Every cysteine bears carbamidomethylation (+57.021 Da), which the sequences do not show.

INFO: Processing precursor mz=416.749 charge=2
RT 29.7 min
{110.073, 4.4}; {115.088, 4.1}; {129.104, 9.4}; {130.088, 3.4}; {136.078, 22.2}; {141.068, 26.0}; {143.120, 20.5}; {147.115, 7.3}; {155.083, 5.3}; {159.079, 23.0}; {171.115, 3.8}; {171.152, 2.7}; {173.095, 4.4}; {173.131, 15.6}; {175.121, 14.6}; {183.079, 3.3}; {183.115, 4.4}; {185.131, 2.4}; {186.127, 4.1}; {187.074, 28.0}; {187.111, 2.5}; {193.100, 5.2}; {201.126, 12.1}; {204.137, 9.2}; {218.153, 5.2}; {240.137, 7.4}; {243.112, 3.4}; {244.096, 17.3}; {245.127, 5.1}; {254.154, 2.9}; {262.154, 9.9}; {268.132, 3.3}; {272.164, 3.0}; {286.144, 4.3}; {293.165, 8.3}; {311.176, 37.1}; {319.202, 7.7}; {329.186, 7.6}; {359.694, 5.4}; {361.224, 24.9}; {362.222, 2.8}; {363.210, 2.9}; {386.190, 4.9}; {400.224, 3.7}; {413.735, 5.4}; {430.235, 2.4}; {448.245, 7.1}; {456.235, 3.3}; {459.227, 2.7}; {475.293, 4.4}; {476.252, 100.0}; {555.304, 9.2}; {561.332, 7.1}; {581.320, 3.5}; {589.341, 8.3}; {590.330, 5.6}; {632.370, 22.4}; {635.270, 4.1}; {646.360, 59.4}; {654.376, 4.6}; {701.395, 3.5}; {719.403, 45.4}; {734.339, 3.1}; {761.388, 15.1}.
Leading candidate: ISAIETAK (99%)
Calculated monoisotopic mass: 831.4702 Da; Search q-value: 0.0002; Neutral mass: 831.483 Da; Residues whose order the peaks leave open: none
Fragment matches: y1-H2O (129.104) | y1-NH3 (130.088) | y1 (147.115) | a2 (173.131) | b2-H2O (183.115) | b2 (201.126) | y2 (218.153) | b3-H2O (254.154) | b3 (272.164) | y3 (319.202) | y4-H2O (430.235) | y4 (448.245) | y5 (561.332) | y6 (632.370) | y7-H2O (701.395) | y7 (719.403)

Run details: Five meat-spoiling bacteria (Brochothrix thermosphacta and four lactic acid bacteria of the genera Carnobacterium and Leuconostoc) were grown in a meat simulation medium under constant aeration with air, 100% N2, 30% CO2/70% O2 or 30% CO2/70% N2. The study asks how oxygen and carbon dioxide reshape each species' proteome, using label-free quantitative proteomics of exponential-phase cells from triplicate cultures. Recorded for this sample: material: bacterial cells; medium: meat simulation medium; time: exponential growth phase. The digest was prepared with trypsin. Precursors were fragmented using HCD; instrument: Q Exactive HF-X.